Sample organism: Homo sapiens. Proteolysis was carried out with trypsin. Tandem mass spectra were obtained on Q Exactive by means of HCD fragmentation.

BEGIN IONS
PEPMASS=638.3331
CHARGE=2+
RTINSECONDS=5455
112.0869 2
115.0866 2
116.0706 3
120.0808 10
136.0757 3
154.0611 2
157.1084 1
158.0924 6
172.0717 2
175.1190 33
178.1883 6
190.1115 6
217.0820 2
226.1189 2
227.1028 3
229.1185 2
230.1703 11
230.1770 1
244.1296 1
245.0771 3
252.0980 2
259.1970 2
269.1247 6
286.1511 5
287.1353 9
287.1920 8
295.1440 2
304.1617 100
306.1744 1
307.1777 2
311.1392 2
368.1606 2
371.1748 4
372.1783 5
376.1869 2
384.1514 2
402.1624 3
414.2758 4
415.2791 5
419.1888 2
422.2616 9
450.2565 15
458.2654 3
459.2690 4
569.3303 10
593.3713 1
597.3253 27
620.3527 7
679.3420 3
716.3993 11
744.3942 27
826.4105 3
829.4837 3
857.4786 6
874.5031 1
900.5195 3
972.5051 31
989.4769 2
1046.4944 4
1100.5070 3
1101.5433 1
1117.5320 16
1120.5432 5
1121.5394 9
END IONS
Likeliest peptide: [TMT6plex]-GYFFLDER (0.99)
Formula: C58[13C]4H87N12[15N]O16
Theoretical neutral mass: 1274.6498 Da
Precursor error: +1.4 ppm
Matched intensity: 75%
Bond coverage: 7 of 7
Taxon: Homo sapiens
Observed mass: 1274.652 Da
Order not shown by the fragments: none
Ions assigned: 112.0869 is R-NH3 immonium, 120.0808 is F immonium, 136.0757 is Y immonium, 157.1084 is y1-H2O+, 158.0924 is y1-NH3+, 175.1190 is y1+, 217.0820 is internal DE-CO, 229.1185 is internal LD, 230.1703 is cleaved tag, 245.0771 is internal DE, 259.1970 is a1+, 286.1511 is y2-H2O+, 287.1353 is y2-NH3+, 287.1920 is b1+, 295.1440 is internal FF, 304.1617 is y2+, 311.1392 is internal YF, 376.1869 is internal FLD, 402.1624 is y3-NH3+, 419.1888 is y3+, 422.2616 is a2+, 450.2565 is b2+, 569.3303 is a3+, 597.3253 is b3+, 679.3420 is y5+, 716.3993 is a4+, 744.3942 is b4+, 826.4105 is y6+, 829.4837 is a5+, 857.4786 is b5+, 972.5051 is b6+, 989.4769 is y7+, 1101.5433 is b7+